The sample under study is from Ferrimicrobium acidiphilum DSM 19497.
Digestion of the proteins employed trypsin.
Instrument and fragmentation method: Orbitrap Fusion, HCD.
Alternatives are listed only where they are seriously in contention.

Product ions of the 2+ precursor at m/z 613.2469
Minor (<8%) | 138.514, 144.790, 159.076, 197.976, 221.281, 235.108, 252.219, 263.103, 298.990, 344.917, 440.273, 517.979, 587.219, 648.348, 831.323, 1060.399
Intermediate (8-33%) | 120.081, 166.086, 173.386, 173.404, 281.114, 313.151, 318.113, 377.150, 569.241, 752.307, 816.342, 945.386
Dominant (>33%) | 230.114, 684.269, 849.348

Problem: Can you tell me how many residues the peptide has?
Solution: Residues: 12.

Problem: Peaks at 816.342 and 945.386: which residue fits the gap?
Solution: Gap of 129.044 observed, consistent with residue mass 129.043 for glutamate (E).

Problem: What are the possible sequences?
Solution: SAAM[+15.9949]PPGGMEDF
Confidence: 99%
Alternative assignments: none in contention

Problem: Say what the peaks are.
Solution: y1 at 166.09 | y2 at 281.11 | y8 at 849.35 | b2 at 159.08 | b3 at 230.11 | b4 at 377.15 | b9 at 816.34 | b10 at 945.39 | b11 at 1060.40 | y2-H2O at 263.10 | y8-H2O at 831.32 | b4-CH4SO at 313.15 | internal GME at 318.11 | internal PPGGME at 569.24 | internal PGGMED at 587.22 | immonium F at 120.08